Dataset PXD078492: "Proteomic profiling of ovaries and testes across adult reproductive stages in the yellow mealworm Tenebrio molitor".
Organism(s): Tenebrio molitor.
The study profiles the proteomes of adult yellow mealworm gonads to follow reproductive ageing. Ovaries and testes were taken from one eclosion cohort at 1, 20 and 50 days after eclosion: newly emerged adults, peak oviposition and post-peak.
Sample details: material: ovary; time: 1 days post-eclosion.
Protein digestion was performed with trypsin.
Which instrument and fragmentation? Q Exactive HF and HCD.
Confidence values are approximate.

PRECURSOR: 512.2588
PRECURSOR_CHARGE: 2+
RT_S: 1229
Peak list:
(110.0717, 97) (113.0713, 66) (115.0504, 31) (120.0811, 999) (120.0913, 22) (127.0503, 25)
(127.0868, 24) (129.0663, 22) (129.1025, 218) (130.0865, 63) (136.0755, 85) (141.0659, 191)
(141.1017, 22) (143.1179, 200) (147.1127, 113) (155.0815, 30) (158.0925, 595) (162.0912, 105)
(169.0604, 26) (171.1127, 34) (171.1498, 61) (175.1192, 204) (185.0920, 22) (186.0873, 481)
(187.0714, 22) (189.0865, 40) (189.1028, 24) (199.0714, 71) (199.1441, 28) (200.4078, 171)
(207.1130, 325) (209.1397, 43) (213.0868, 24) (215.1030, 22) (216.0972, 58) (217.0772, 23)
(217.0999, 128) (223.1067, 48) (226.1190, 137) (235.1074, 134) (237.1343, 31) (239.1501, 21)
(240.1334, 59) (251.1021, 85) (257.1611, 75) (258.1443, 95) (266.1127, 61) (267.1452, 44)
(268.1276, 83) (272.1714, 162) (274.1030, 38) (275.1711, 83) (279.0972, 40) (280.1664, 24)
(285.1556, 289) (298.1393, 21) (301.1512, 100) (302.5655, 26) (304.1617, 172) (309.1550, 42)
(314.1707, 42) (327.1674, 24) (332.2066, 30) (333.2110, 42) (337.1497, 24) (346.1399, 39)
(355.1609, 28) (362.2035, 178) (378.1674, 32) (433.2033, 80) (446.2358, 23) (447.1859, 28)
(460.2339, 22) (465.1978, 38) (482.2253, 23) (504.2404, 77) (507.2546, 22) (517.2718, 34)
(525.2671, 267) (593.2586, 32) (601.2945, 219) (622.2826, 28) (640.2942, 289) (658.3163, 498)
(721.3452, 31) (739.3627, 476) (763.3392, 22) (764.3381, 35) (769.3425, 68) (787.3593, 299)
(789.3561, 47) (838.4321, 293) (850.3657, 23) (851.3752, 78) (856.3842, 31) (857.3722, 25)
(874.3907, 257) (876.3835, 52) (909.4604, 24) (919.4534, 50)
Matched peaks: 147.1127 y1 +K, 275.1711 y2 +Q, 362.2035 y3 +S, 525.2671 y4 +Y, 640.2942 y5 +D, 739.3627 y6 +V, 838.4321 y7 +V, 909.4604 y8 +A, 186.0873 b2 +NA, 285.1556 b3 +V, 129.1025 y1-H2O, 130.0865 y1-NH3, 258.1443 y2-NH3, 507.2546 y4-H2O, 622.2826 y5-H2O, 721.3452 y6-H2O, 446.2358 y8-H2O++, 169.0604 b2-NH3, 267.1452 b3-H2O, 268.1276 b3-NH3, 482.2253 b5-NH3, 158.0925 a2, 257.1611 a3, 314.1707 internal VVD, 378.1674 internal VDY, 465.1978 internal VDYS, 136.0755 immonium Y
Assignment: NAVVDYSQK
Posterior probability: 99%
Formula: C44H70N12O16
Precursor error: -0.2 ppm
Cleavages seen: 8 of 8
Neutral mass: 1022.503 Da
Order not shown by the fragments: none
Looks chimeric with: FSEGPAEER, charge 2, m/z 511.23; its peaks: 175.1192 y1, 235.1074 b2, 304.1617 y2, 433.2033 y3, 504.2404 y4, 601.2945 y5, 658.3163 y6, 787.3593 y7, 874.3907 y8